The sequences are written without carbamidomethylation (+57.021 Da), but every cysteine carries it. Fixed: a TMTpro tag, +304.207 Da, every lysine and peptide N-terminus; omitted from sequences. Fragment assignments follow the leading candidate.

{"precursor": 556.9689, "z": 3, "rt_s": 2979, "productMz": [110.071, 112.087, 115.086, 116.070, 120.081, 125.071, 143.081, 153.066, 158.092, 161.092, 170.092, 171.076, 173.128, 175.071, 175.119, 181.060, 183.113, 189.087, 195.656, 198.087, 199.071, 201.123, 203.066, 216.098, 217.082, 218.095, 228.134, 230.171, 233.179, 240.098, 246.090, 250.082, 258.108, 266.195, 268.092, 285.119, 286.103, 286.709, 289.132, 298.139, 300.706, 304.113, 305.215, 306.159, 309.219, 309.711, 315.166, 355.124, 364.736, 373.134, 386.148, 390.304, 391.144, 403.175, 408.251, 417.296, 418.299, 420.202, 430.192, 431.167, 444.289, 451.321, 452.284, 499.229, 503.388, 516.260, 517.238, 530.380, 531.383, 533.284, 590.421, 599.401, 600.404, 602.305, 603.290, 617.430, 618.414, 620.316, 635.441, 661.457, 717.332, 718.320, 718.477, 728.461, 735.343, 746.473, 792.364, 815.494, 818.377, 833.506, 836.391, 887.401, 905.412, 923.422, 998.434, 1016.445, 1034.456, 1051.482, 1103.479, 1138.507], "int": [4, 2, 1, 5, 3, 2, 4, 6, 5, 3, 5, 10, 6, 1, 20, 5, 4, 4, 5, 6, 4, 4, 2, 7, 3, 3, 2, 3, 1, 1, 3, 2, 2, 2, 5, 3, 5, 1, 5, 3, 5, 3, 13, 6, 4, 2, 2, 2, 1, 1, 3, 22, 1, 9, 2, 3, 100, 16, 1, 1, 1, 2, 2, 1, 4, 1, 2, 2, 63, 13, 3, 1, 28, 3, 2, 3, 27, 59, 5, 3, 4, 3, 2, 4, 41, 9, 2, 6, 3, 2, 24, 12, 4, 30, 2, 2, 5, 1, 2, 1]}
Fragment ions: 175.12 y1 | 306.16 y2 | 420.20 y3 | 533.28 y4 | 620.32 y5 | 735.34 y6 | 836.39 y7 | 923.42 y8 | 1051.48 y9 | 1138.51 y10 | 418.30 b1 | 531.38 b2 | 618.41 b3 | 746.47 b4 | 833.51 b5 | 158.09 y1-NH3 | 289.13 y2-NH3 | 403.18 y3-NH3 | 516.26 y4-NH3 | 602.31 y5-H2O | 603.29 y5-NH3 | 717.33 y6-H2O | 718.32 y6-NH3 | 818.38 y7-H2O | 905.41 y8-H2O | 1034.46 y9-NH3 | 517.24 y9-H2O^2 | 600.40 b3-H2O | 728.46 b4-H2O | 815.49 b5-H2O | 390.30 a1 | 503.39 a2 | 590.42 a3 | 718.48 a4 | 161.09 int ST-CO | 171.08 int ST-H2O | 173.13 int LS-CO | 175.07 int DS-CO | 183.11 int LS-H2O | 189.09 int ST | 198.09 int SQ-H2O | 199.07 int TD-H2O | 201.12 int LS | 203.07 int DS | 216.10 int SQ | 217.08 int TD | 218.10 int NM-CO | 228.13 int LN | 246.09 int NM | 286.10 int STD-H2O | 304.11 int STD | 315.17 int SLN | 391.14 int STDS | 430.19 int DSLN | 112.09 immonium R-NH3 | 305.22 tag ion
Sequences that fit:
  ILSQSTDSLNMR (99%)
Modified residues: only the fixed ones
Molecular formula: C63[13C]7H122N18[15N]2O24S
Calculated mass: 1667.8837 Da
Precursor error: +0.7 ppm
Intensity explained: 83%
Backbone bonds with an ion: 11 of 11
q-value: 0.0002
Source protein: Rho guanine nucleotide exchange factor 2 (ARHGEF2, Q92974)
Organism: Homo sapiens

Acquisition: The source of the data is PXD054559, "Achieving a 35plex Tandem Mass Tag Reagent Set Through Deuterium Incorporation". Derived from Homo sapiens. The sample: material: cells. Proteins were proteolysed with trypsin. Fragmentation by HCD.